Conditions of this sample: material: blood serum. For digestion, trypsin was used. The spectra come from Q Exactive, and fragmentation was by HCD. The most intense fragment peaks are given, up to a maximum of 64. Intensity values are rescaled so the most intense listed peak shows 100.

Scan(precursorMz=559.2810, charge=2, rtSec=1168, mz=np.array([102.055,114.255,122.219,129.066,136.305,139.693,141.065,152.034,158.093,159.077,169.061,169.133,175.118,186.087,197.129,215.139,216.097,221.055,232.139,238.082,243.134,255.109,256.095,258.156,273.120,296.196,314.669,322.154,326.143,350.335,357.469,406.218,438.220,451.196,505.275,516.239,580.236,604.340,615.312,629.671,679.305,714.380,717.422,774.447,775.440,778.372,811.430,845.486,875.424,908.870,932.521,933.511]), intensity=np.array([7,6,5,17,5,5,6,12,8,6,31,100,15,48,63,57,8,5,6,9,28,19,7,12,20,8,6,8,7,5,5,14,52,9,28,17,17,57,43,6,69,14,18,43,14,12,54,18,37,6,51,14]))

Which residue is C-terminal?
R, arginine.

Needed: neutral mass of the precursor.
1116.547 Da, the result of (m/z minus 1.00728) times 2.

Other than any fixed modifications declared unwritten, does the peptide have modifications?
Yes, record oxidation on M8.

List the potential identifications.
IEPVVEEM[+15.9949]R
Match confidence: 0.99

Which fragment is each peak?
102.06 = immonium E, 158.09 = y1-NH3, 175.12 = y1, 215.14 = a2, 243.13 = b2, 258.16 = y2-CH4SO, 296.20 = internal PVV, 322.15 = y2, 406.22 = y7-CH4SO^2, 438.22 = y7^2, 451.20 = y3, 516.24 = y4-CH4SO, 580.24 = y4, 615.31 = y5-CH4SO, 679.31 = y5, 714.38 = y6-CH4SO, 778.37 = y6, 811.43 = y7-CH4SO, 875.42 = y7
Probable co-eluting peptide: GQSAGIVSSVGR (2+, m/z 559.30): 186.09 = b2, 232.14 = y2, 273.12 = b3, 505.28 = y5, 604.34 = y6, 717.42 = y7, 774.45 = y8, 845.49 = y9